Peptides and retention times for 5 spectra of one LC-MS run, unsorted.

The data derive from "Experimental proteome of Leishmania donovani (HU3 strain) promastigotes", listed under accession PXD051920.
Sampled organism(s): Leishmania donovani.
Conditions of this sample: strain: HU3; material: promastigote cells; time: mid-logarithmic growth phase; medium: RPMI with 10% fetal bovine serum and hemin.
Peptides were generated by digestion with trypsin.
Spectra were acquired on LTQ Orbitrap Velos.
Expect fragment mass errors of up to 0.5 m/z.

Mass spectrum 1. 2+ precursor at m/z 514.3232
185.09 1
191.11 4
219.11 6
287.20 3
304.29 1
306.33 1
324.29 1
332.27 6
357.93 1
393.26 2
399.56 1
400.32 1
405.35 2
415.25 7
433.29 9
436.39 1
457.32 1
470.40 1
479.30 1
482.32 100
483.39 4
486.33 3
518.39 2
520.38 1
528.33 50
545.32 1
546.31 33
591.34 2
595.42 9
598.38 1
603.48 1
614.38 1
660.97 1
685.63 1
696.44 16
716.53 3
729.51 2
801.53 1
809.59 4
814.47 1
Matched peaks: 191.11: a2 | 219.11: b2 | 332.27: b3 | 415.25: b4-H2O | 433.29: b4 | 482.32: y4 | 483.39: y4 13C | 518.39: a5 | 528.33: b5-H2O | 546.31: b5 | 595.42: y5 | 696.44: y6 | 809.59: y7
Best match: AFITIPPLR (0.99)
Recorded at 149.9 min

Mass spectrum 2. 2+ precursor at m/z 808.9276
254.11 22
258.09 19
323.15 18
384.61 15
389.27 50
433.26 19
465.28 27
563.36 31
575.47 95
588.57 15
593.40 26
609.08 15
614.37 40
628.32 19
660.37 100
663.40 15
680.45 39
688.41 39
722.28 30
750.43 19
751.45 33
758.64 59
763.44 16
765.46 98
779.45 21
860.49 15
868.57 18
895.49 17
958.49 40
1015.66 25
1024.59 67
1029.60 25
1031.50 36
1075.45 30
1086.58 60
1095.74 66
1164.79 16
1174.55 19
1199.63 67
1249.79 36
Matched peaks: 588.57: y6 | 593.40: b6 | 722.28: b7 | 758.64: y8 | 895.49: y9 | 958.49: b9 | 1024.59: y10 | 1029.60: b10 | 1086.58: b11 | 1095.74: y11 | 1199.63: b12
Best match: LAAEHAEHVAGLEAAK (0.99)
Recorded at 54.5 min

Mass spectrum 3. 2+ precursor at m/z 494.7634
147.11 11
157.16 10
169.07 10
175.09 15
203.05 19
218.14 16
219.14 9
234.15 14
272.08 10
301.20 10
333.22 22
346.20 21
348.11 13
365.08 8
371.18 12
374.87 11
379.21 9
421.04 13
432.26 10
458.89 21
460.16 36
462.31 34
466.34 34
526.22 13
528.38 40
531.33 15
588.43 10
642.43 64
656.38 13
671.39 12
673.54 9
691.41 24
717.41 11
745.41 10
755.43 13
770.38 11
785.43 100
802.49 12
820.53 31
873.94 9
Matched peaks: 147.11: y1 | 169.07: b2 | 234.15: y2 | 333.22: y3 | 346.20: y6^2+ | 432.26: y4 | 531.33: y5 | 656.38: b6 | 691.41: y6 | 755.43: b7 | 820.53: y7
Best match: APEC[+57.0215]VVVSK (0.99)
Recorded at 38.9 min

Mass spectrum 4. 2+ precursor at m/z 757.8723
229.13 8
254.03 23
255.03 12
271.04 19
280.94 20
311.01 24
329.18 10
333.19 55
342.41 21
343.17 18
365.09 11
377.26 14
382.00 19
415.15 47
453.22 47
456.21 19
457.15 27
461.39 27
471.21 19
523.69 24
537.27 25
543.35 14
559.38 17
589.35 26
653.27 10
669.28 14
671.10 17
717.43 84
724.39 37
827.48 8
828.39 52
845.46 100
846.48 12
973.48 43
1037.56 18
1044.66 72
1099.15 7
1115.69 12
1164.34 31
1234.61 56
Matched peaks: 229.13: y2-NH3 | 329.18: b3 | 333.19: y3 | 453.22: b5-H2O | 461.39: y4 | 471.21: b5 | 589.35: y5 | 653.27: b7-NH3 | 717.43: y6 | 827.48: y7-H2O | 828.39: y7-NH3 | 845.46: y7 | 846.48: y7 13C | 973.48: y8 | 1037.56: b10-NH3 | 1044.66: y9 | 1115.69: y10
Best match: EAQAAAQQQQQSAR (0.99)
Recorded at 16.5 min

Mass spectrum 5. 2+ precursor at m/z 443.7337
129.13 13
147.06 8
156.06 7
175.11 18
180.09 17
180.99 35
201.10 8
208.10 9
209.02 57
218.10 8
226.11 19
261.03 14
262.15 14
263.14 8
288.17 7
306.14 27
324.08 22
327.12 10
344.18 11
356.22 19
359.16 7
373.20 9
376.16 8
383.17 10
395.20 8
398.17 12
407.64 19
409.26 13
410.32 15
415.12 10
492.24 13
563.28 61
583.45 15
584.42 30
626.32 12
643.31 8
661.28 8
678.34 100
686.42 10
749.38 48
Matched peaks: 175.11: y1 | 180.99: a2 | 209.02: b2 | 288.17: y2 | 306.14: b3-H2O | 324.08: b3 | 395.20: b4 | 492.24: y4 | 563.28: y5 | 661.28: y6-NH3 | 678.34: y6 | 749.38: y7
Best match: HADAGFLR (0.99)
Recorded at 41.4 min